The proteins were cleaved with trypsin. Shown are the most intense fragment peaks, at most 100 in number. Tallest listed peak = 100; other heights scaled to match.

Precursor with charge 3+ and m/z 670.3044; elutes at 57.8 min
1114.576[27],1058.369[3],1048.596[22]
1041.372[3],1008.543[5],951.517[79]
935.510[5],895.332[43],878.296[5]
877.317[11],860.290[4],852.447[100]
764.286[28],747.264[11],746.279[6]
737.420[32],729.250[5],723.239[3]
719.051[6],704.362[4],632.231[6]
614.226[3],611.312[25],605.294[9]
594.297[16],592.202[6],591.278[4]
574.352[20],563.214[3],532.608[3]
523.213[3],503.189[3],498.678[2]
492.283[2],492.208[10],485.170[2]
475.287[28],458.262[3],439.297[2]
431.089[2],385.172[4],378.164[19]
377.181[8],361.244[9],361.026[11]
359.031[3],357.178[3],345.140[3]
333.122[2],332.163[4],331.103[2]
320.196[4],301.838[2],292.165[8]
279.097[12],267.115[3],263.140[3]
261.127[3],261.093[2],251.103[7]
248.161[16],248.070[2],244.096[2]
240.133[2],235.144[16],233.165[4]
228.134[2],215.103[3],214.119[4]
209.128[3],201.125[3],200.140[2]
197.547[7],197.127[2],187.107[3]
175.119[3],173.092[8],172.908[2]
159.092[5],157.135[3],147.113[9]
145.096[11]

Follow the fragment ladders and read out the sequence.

At charge 3+, a precursor m/z of 670.3044 gives a neutral mass of 2007.891 Da.

With water plus a proton (19.018) as the starting point, the y ladder from the C-terminus reads:
y1 147.113: +128.095 = K
y2 248.161: +101.048 = T
y3 361.244: +113.083 = L/I
y4 475.287: +114.043 = N
y5 574.352: +99.065 = V
y6 737.420: +163.068 = Y
y7 852.447: +115.027 = D
y8 951.517: +99.070 = V
y9 1114.576: +163.059 = Y
Difference between MH+ and the last y ion: 894.32 = a stretch that the mass alone does not identify

The b ladder begins at 1.007 (a proton) and is read from the N-terminus:
b2 173.092: +172.085 = a gap that fits A + T (order open)
b3 333.122: +160.030 = C(+57.02)
b ion 764.286: +431.164 = a stretch that the mass alone does not identify
b ion 895.332: +131.046 = M

So far the sequence reads [172.085 Da]C(+57.02)[431.164 Da]MYVDYVNLTK, with masses in place of the unread parts. Each L may be isoleucine.

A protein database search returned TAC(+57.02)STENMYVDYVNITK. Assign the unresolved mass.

172.085 Da is TA, whose residues add up to 172.085.
431.164 Da is STEN, whose residues add up to 431.165.
Peptide mass: 2007.892 Da (calculated).

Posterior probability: 99%
Annotated peaks: y1 (147.113) | y2 (248.161) | y3 (361.244) | y4 (475.287) | y5 (574.352) | y6 (737.420) | y7 (852.447) | y8 (951.517) | y9 (1114.576) | b2 (173.092) | b3 (333.122) | b7 (764.286) | b8 (895.332) | y4-NH3 (458.262) | b5-H2O (503.189) | b6-H2O (632.231) | b7-H2O (746.279) | b7-NH3 (747.264) | b8-H2O (877.317) | b8-NH3 (878.296) | b9-NH3 (1041.372) | a2 (145.096) | internal VD-CO (187.107) | internal NI-CO (200.140) | internal VN (214.119) | internal VD (215.103) | internal NI (228.134) | internal YV-CO (235.144) | internal C(+57.02)S (248.070) | internal DY-CO (251.103) | internal YV (263.140) | internal DY (279.097) | internal TEN (345.140) | internal YVN (377.181) | internal YVD (378.164) | internal DYVN (492.208)